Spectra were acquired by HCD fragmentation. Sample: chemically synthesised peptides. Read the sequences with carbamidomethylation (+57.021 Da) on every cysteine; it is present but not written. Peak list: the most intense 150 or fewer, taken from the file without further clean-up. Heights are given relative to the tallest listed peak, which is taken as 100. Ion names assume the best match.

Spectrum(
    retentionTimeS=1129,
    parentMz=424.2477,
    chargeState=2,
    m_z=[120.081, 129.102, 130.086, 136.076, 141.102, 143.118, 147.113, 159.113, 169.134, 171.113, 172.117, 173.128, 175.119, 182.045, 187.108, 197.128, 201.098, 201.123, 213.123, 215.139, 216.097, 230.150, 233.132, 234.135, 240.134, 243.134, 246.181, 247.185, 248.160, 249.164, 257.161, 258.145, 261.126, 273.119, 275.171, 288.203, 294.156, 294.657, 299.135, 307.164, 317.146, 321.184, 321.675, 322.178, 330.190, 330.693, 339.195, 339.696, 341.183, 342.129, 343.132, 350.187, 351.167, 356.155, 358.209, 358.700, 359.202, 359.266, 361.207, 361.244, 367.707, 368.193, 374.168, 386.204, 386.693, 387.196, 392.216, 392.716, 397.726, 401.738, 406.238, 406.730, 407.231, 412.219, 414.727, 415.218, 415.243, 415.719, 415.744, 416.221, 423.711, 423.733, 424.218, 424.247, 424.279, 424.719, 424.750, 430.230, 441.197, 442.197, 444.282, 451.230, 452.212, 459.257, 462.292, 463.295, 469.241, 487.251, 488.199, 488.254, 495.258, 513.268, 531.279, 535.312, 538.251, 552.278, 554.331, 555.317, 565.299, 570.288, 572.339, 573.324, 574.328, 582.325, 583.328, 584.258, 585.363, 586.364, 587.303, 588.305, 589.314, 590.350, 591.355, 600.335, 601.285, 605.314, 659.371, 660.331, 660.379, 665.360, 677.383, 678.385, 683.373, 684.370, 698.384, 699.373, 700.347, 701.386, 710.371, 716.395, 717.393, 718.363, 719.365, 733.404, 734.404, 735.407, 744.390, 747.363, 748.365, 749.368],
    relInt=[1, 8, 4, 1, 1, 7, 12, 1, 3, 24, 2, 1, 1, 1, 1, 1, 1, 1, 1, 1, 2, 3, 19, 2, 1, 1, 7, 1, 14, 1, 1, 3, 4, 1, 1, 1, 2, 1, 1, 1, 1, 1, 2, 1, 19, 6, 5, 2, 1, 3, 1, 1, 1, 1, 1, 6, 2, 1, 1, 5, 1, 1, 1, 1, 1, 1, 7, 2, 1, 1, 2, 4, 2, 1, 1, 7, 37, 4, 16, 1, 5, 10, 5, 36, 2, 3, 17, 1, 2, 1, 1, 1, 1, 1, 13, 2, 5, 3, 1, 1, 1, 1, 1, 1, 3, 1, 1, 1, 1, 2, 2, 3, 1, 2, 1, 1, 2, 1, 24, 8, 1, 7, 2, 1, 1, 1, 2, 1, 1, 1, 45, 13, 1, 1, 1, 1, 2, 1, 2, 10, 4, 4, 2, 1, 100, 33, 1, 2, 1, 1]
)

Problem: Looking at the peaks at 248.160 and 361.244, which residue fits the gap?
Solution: They sit 113.084 apart, and that matches leucine or isoleucine (L/I) (residue mass 113.084).

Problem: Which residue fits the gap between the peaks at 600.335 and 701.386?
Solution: The gap comes to 101.051. The residue that fits is threonine (T), residue mass 101.048.

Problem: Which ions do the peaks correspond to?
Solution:
* 129.10 = y1-H2O+
* 130.09 = y1-NH3+
* 143.12 = a2+
* 147.11 = y1+
* 171.11 = b2+
* 172.12 = b2+ M+1
* 197.13 = int(TL-H2O)
* 215.14 = int(TL)
* 216.10 = int(SQ)
* 230.15 = a3+
* 240.13 = b3-H2O+
* 248.16 = y2+
* 249.16 = y2+ M+1
* 258.15 = b3+
* 273.12 = int(GSQ)
* 299.14 = int(SQT-H2O)
* 317.15 = int(SQT)
* 330.19 = y6-H2O++
* 330.69 = y6-H2O++ M+1
* 339.20 = y6++
* 339.70 = y6++ M+1
* 358.21 = a4+
* 358.70 = y7-H2O++
* 359.20 = y7-H2O++ M+1
* 361.24 = y3+
* 367.71 = y7++
* 368.19 = b4-H2O+
* 374.17 = int(GSQT)
* 386.20 = b4+
* 415.24 = parent-H2O++
* 415.74 = parent-H2O++ M+1
* 424.25 = parent++
* 424.75 = parent++ M+1
* 430.23 = int(SQTL)
* 444.28 = y4-H2O+
* 459.26 = a5+
* 462.29 = y4+
* 463.30 = y4+ M+1
* 469.24 = b5-H2O+
* 487.25 = b5+
* 488.25 = b5+ M+1
* 572.34 = y5-H2O+
* 573.32 = y5-NH3+
* 574.33 = y5-NH3+ M+1
* 582.33 = b6-H2O+
* 583.33 = b6-H2O+ M+1
* 590.35 = y5+
* 591.36 = y5+ M+1
* 600.34 = b6+
* 659.37 = y6-H2O+
* 660.38 = y6-H2O+ M+1
* 677.38 = y6+
* 678.39 = y6+ M+1
* 683.37 = b7-H2O+
* 684.37 = b7-H2O+ M+1
* 701.39 = b7+
* 716.40 = y7-H2O+
* 717.39 = y7-H2O+ M+1
* 734.40 = y7+
* 735.41 = y7+ M+1

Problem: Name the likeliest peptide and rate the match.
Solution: LGSQTLTK, 99%

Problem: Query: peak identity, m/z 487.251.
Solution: For m/z 487.251, the assignment is b5+: the first 5 residues (LGSQT), charge 1+.

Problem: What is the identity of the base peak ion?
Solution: m/z 734.404 is identified as y7+, representing the last 7 residues (GSQTLTK), charge 1+.